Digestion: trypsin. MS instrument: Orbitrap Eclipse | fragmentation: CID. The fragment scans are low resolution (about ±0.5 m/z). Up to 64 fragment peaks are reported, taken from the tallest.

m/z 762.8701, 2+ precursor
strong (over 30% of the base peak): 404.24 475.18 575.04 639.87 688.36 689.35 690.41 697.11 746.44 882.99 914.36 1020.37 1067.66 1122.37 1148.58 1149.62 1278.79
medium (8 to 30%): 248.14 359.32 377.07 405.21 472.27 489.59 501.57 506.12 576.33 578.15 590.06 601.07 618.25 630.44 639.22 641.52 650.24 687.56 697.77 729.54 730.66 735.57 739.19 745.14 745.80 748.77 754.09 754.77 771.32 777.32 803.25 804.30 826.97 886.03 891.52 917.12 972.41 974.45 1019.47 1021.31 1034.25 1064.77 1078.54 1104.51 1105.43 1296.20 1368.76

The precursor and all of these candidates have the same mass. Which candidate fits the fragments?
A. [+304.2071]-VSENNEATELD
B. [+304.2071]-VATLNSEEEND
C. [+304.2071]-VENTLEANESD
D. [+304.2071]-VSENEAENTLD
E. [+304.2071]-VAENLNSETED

Candidate B. Matches among the b and y ions: 4 for A, 10 for B, 3 for C, 3 for D and 2 for E.

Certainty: 0.99
Marked peaks:
248.14  y2
377.07  y3
404.24  b1
405.21  b1 13C
475.18  b2
506.12  y4
576.33  b3
1019.47  b7
1148.58  b8